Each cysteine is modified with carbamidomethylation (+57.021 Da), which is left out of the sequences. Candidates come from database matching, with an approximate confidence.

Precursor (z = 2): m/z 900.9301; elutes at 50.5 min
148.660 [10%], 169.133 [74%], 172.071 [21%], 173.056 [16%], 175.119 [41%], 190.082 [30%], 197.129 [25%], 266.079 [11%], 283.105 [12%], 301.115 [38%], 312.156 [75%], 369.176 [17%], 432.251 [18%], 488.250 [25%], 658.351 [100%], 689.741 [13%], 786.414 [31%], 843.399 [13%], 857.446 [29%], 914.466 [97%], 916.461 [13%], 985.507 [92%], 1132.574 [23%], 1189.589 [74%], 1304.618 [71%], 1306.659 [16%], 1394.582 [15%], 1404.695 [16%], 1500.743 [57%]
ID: DGQPVDGFAGAQPESAVR
How sure: confident
PTMs: none
Calculated monoisotopic mass: 1799.8438 Da
Error: +1.0 ppm
Cleavages seen: 11 of 17
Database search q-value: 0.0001
Order not shown by the fragments: D1-G2, P4-V5, P13-V17
Marked peaks:
y1 175.119
y6 658.351
y7 786.414
y8 857.446
y9 914.466
y10 985.507
y11 1132.574
y12 1189.589
y13 1304.618
y15 1500.743
b2 173.056
b3 301.115
b3-H2O 283.105
internal PV-CO 169.133
internal PV 197.129
internal PVD 312.156
internal PVDG 369.176

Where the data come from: enzyme=trypsin. These are HCD spectra acquired on Q Exactive.